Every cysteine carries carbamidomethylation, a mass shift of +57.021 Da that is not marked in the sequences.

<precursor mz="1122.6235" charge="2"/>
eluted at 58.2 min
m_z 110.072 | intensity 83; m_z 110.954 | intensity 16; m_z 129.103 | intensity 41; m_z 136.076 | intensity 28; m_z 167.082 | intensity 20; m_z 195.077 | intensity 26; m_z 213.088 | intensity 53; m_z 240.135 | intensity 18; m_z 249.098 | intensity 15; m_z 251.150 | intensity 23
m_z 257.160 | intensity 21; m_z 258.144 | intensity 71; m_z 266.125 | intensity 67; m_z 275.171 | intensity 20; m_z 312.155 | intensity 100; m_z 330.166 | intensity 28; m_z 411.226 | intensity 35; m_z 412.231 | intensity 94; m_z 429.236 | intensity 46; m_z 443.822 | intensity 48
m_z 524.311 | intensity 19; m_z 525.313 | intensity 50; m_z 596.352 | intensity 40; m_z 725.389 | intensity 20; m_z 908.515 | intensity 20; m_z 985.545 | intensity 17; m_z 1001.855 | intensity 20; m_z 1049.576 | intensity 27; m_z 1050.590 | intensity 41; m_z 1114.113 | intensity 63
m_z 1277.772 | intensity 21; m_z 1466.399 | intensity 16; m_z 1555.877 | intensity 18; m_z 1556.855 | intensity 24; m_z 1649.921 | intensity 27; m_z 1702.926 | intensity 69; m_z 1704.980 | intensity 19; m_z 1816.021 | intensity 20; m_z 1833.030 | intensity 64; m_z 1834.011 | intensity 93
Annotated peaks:
m/z 312.155: b3-H2O
m/z 412.231: y3
m/z 110.072: imm H
m/z 258.144: y2-NH3
m/z 1702.926: y14
m/z 266.125: internal HQ
m/z 1833.030: b16
m/z 1114.113: p-NH3²⁺
m/z 213.088: b2-H2O
m/z 525.313: y4
m/z 429.236: b4
m/z 129.103: y1-H2O
m/z 596.352: y5
m/z 411.226: b4-H2O
m/z 136.076: imm Y
m/z 330.166: b3
m/z 1049.576: b18²⁺
m/z 251.150: internal LH
m/z 257.160: y2-H2O
m/z 1277.772: y11
m/z 725.389: y6
m/z 908.515: y15²⁺
m/z 275.171: y2
m/z 1816.021: y15
m/z 524.311: b5-H2O
m/z 1555.877: y13
m/z 985.545: b17²⁺
Putative peptide: ETVVIFYDVVRVVEALHQK, near certain, 99%
Modified residues: none

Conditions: Source organism: Homo sapiens. Digest: trypsin. Fragmentation mode: HCD.